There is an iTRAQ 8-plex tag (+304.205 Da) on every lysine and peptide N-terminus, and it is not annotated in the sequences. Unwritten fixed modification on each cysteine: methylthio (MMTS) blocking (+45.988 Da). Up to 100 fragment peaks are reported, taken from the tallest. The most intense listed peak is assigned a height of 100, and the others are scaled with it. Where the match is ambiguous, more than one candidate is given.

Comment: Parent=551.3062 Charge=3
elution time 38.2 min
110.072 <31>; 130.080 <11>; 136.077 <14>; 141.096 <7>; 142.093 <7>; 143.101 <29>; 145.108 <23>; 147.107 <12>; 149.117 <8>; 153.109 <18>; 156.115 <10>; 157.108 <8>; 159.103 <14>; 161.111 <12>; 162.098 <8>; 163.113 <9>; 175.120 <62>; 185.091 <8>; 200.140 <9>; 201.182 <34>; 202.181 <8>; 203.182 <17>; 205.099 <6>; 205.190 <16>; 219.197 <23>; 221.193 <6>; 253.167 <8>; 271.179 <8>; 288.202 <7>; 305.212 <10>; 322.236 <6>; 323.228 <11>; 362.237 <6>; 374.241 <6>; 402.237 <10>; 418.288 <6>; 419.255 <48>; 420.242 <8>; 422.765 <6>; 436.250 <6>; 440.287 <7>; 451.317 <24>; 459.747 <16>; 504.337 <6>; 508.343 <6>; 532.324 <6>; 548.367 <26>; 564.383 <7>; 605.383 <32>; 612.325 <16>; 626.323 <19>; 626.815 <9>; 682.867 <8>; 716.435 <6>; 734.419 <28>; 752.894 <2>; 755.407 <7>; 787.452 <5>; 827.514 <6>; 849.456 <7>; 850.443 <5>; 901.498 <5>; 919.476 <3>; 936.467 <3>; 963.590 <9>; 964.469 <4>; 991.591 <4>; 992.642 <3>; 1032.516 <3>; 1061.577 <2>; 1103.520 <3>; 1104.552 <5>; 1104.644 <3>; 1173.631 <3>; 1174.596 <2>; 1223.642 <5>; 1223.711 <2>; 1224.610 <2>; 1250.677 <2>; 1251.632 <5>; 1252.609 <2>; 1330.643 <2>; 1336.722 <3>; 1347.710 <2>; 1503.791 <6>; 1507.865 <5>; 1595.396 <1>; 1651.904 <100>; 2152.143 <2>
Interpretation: NIRDDEGFIIR (prob. 99%)
PTMs: only the fixed ones
Calculated monoisotopic mass: 1650.8996 Da
Error: -1.7 ppm
Bond coverage: 9 of 10
Observed mass: 1650.897 Da
Annotation:
175.12 y1+
288.20 y2+
605.38 y5+
734.42 y6+
849.46 y7+
964.47 y8+
419.26 b1+
402.24 b4++
459.75 b5++
1104.55 b7+
1251.63 b8+
626.32 b8++
682.87 b9++
157.11 y1-H2O+
271.18 y2-NH3+
1347.71 b9-NH3+
504.34 a2+
1651.90 precursor+
374.24 FII internal
305.21 whole tag

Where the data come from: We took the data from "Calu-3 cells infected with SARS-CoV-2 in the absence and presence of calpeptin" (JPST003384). The sample was taken from Homo sapiens. Sample details: strain: Calu-3; material: cells. The peptides result from digestion with trypsin. The mass spectrometer was TripleTOF 5600.